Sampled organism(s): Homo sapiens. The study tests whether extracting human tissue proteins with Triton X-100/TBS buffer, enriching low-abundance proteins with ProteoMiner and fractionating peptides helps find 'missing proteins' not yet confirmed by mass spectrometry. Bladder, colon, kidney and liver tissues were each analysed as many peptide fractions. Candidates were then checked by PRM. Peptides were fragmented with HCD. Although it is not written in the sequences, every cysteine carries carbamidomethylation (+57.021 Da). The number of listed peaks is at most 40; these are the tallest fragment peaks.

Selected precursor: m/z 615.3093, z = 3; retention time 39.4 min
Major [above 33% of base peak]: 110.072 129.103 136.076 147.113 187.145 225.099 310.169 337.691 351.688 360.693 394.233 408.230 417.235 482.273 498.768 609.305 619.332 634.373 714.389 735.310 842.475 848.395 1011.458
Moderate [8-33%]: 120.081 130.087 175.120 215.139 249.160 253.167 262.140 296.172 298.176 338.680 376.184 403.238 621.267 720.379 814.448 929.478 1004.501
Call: IRPN[Deamidated]HTIYINNMNDK (near certain)
Error: +0.8 ppm
Backbone bonds with an ion: 10 of 14
Source protein: U2 small nuclear ribonucleoprotein B'' (SNRPB2, P08579)
Order not fixed by the main ion series: I1-N4, N11-M12
Fragment ions: 360.693 is b6^2+; 129.103 is y1-H2O; 351.688 is b6-H2O^2+; 1011.458 is y8; 310.169 is b5^2+; 735.310 is y6; 482.273 is b4; 136.076 is immonium Y; 110.072 is immonium H; 147.113 is y1; 848.395 is y7; 187.145 is TI-CO internal; 619.332 is b5; 408.230 is b7-H2O^2+; 417.235 is b7^2+; 498.768 is b8^2+; 609.305 is parent-H2O^3+; 130.087 is y1-NH3; 253.167 is b2-NH3; 720.379 is b6; 376.184 is y3; 215.139 is TI internal; 621.267 is y5; 175.120 is b3-H2O^2+; 262.140 is y2